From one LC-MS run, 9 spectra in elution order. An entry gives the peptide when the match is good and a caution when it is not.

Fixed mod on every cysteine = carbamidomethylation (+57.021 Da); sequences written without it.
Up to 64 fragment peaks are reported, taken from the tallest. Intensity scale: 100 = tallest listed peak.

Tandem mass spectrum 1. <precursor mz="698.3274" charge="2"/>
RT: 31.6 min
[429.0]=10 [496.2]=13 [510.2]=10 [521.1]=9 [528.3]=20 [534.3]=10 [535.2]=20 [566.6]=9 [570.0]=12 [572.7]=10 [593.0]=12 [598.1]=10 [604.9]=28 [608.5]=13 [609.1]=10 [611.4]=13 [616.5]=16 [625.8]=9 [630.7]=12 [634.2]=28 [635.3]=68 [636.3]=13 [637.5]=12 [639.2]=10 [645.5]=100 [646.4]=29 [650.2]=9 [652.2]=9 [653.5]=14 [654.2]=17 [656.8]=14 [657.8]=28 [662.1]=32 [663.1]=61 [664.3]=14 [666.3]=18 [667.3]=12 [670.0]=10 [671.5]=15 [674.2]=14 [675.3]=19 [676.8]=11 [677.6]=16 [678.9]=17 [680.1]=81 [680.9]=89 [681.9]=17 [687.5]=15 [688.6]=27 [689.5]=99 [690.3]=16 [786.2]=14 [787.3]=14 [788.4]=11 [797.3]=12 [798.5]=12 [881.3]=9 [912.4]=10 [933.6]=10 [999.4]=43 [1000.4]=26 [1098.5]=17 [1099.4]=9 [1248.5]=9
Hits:
#1 APQVSDGEDSYVK with an M+1 precursor (very strong)
Bond coverage: 7 of 12
Peaks accounted for:
y4	496.2
b6	598.1
y5	611.4
y7	797.3
b9-H2O	881.3
y8	912.4
y9	999.4
y9 isotope	1000.4
y10	1098.5
y10 isotope	1099.4
b12	1248.5

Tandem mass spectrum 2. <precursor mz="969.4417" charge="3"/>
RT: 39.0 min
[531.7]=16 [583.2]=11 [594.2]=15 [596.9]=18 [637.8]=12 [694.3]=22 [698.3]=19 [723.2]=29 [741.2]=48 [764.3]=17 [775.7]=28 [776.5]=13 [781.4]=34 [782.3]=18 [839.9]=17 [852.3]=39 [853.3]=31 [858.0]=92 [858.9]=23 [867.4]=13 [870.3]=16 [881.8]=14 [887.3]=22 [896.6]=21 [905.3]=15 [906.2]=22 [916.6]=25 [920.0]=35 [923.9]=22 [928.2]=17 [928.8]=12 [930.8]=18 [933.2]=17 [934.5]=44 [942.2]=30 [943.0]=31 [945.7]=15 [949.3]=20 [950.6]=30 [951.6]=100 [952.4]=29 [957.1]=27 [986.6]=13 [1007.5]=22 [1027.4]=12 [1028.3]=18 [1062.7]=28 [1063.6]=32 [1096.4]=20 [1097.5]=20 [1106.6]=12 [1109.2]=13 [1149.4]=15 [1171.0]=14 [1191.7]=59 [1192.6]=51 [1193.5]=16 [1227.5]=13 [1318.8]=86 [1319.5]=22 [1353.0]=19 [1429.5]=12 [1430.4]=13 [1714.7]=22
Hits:
#1 LRPGQPDAVQEPSTSDMEDASTSSSGQK with an M+1 precursor (strong)
Bond coverage: 9 of 27
Peaks accounted for:
y7	694.3
y8-NH3 or b7	764.3
y8	781.4
b16++	839.9
y9	852.3
y17++	858.0
b17-H2O++	896.6
b17++	905.3
b9-H2O	916.6
b9	934.5
y19++	986.6
b10 or y21-H2O++	1062.7
y11	1096.4
b21-H2O++	1097.5
b21++	1106.6
b11	1191.7
b11 isotope	1192.6
y12	1227.5
y26++	1318.8
y14	1429.5
y14 isotope	1430.4
y17	1714.7

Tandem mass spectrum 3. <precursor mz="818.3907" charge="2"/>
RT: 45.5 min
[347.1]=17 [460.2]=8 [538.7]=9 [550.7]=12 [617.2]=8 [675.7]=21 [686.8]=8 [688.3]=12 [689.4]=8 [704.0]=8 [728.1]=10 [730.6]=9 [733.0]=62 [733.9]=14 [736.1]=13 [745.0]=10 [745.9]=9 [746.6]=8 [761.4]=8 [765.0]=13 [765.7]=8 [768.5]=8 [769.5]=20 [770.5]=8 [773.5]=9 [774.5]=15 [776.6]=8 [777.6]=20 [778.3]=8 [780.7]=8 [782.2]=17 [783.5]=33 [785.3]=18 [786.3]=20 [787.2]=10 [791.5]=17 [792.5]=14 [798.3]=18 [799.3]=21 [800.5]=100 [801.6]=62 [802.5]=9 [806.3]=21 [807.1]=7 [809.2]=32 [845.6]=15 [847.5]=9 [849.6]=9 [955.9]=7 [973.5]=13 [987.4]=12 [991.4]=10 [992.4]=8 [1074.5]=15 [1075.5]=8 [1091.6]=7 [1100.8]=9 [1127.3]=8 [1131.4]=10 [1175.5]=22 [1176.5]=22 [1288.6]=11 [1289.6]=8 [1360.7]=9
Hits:
#1 M[Oxidation]QALTTQAYDVYSK with an M+1 precursor (strong)
Bond coverage: 5 of 13
Peaks accounted for:
b3	347.1
b4	460.2
y6	774.5
p-H2O++	809.2
y8	973.5
y9	1074.5
y9 isotope	1075.5
y10	1175.5
y11	1288.6
y11 isotope	1289.6

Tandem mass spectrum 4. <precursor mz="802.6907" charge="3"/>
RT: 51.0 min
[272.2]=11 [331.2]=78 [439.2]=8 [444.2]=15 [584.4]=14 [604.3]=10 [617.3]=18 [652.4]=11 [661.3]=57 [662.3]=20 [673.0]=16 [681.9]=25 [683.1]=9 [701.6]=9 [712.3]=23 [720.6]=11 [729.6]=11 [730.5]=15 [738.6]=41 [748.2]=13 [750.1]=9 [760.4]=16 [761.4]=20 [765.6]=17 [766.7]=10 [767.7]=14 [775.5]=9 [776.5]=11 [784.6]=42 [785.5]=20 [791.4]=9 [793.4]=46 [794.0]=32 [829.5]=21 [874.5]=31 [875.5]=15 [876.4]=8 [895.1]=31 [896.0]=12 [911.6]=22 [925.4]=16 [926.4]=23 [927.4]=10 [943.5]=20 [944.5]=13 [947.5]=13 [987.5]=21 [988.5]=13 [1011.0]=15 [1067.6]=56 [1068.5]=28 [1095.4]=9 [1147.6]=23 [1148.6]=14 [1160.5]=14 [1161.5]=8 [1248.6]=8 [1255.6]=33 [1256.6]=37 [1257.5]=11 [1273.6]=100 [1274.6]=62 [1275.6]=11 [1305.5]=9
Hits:
#1 NDCQVMQQQCCQQLAQIPR with an M+1 precursor (strong)
Bond coverage: 8 of 18
Peaks accounted for:
y2	272.2
y5	584.4
b5	617.3
y11++	701.6
b6	748.2
y12++	765.6
y13++	829.5
y14++	895.1
b14++	911.6
b16++	1011.0
b17++	1067.6
y10	1273.6
y10 isotope	1274.6

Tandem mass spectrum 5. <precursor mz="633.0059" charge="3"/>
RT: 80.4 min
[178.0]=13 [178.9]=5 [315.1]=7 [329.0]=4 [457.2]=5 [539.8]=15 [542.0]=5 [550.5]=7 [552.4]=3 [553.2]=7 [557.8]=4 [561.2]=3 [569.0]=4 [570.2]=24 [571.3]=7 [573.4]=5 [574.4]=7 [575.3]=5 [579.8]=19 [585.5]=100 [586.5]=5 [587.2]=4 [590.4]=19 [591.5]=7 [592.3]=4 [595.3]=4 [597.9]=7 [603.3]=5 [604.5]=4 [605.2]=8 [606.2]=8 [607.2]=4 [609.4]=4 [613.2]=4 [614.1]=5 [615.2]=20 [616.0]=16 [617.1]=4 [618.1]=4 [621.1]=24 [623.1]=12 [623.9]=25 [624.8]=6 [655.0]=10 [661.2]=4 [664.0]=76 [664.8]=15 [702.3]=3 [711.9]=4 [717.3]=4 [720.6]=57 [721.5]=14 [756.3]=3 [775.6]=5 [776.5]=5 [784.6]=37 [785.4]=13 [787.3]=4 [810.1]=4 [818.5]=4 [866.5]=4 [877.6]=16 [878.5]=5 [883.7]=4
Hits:
#1 AAWQIFTPLLHDIDAGK with an M+1 precursor (strong)
Bond coverage: 6 of 16
Peaks accounted for:
b3	329.0
b4	457.2
y10++	539.8
b5	570.2
b5 isotope	571.3
y15+++	585.5
y11++	590.4
y12-H2O++	655.0
y12++	664.0
b6	717.3
y13++	720.6
y14++	784.6
b7	818.5
y15++	877.6

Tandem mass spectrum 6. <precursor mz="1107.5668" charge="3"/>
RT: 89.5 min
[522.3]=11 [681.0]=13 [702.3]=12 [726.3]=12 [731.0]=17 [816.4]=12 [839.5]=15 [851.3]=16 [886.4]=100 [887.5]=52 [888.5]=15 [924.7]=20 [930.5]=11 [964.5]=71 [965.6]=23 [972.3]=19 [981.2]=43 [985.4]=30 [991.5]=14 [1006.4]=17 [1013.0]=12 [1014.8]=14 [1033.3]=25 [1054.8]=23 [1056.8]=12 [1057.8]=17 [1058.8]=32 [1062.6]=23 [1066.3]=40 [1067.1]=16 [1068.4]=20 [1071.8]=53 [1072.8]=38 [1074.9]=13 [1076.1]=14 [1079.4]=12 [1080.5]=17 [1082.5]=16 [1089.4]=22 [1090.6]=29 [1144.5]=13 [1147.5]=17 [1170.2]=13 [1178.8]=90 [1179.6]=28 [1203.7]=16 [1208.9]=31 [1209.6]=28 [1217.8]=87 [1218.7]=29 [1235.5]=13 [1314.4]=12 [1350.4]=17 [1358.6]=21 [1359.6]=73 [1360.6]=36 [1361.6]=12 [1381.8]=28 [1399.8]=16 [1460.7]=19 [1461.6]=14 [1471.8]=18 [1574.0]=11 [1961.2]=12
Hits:
#1 VEHVDISALPLLNTDLETPDGGFPPAVEAFR with an M+1 precursor (strong)
Bond coverage: 10 of 30
Peaks accounted for:
y4	522.3
y14++	731.0
b8	851.3
y8	886.4
y8 isotope	887.5
b17++	930.5
b9	964.5
b9 isotope	965.6
b18++	981.2
y10	1090.6
b22++	1144.5
y11	1147.5
y22++	1178.8
b23++	1217.8
y23++	1235.5
y25++ or b25++	1314.4
b26++	1350.4
y13	1359.6
y13 isotope	1360.6
b27++	1399.8
y14	1460.7
y14 isotope	1461.6

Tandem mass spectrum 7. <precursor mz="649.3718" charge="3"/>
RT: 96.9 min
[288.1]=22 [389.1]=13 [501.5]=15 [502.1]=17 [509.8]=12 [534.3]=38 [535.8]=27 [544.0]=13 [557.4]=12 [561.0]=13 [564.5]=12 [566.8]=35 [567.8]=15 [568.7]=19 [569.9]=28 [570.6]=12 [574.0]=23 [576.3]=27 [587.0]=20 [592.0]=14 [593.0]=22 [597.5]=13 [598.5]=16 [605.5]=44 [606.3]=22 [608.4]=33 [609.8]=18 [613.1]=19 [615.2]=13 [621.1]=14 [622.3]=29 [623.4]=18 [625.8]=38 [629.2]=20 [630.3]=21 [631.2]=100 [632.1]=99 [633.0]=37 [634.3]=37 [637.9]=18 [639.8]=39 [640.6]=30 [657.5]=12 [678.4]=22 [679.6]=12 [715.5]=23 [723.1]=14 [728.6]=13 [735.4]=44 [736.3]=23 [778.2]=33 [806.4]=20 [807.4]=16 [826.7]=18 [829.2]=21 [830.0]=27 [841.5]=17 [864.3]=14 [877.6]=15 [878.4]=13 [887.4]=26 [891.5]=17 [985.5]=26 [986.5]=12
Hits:
#1 TAAELAVAVAAVAAGYGIGLR with an M+2 precursor (moderate)
Peaks accounted for:
y2	288.1
b12++	534.3
b6	557.4
b13++	569.9
b14++	605.5
b15++	634.3
y6	678.4
b16++	715.5
y7	735.4
y7 isotope	736.3
y8	806.4
b19++	829.2
y9 or y19-H2O++	877.6

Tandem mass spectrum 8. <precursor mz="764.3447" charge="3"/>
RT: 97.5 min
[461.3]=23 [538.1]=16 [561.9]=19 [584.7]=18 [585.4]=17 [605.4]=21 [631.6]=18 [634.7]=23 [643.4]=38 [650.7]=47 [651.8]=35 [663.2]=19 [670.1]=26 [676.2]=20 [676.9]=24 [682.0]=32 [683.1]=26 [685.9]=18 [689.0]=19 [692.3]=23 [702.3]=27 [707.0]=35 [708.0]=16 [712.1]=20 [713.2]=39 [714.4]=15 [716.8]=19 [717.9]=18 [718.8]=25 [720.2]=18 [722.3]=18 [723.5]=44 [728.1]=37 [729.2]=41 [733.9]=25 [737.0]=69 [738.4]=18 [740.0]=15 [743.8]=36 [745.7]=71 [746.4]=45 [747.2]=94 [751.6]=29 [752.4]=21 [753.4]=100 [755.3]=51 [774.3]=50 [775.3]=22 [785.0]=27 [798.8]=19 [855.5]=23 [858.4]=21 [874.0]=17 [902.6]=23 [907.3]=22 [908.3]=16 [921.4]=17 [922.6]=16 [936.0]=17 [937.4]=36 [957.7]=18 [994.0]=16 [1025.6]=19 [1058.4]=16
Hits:
#1 YSLGDAVDMAVSCFPEMLER with an M+1 precursor (moderate)
Peaks accounted for:
b11++	561.9
b12++	605.4
y11++	670.1
y6	774.3
y6 isotope	775.3
y7	921.4
b17++	937.4
b18++	994.0
b19++	1058.4

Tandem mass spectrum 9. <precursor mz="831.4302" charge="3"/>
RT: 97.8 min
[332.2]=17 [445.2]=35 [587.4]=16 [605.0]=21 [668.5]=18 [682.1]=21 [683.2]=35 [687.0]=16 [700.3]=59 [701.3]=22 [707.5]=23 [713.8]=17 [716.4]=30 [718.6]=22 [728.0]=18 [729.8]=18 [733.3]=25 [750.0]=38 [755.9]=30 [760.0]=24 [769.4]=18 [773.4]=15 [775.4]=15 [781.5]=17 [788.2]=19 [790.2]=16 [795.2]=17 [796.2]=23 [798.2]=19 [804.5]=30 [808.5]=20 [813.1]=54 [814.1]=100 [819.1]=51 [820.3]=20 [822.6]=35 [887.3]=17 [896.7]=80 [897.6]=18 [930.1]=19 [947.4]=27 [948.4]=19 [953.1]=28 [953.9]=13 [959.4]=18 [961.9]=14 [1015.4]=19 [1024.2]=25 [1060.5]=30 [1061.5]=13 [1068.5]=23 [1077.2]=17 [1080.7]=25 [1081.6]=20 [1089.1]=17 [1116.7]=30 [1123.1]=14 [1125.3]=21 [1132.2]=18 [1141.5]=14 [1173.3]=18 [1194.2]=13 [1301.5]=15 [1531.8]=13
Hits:
#1 ENLTEIPSTFVSIINDCIIANK with an M+1 precursor (very strong)
Bond coverage: 8 of 21
Peaks accounted for:
y3	332.2
y4	445.2
y10++ or b5	587.4
b6	700.3
b13-H2O++	707.5
b13++	716.4
a7	769.4
b14++	773.4
y14++	804.5
y16++	896.7
y8	947.4
y8 isotope	948.4
y17++	953.1
b18++	1024.2
y9	1060.5
y9 isotope	1061.5
y19++	1068.5
b19++	1080.7

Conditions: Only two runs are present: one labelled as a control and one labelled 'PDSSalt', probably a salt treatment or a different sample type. The peptides come from proteins digested with trypsin. The method of fragmentation was CID. Low-resolution MS/MS; allow 0.5 m/z on fragment masses.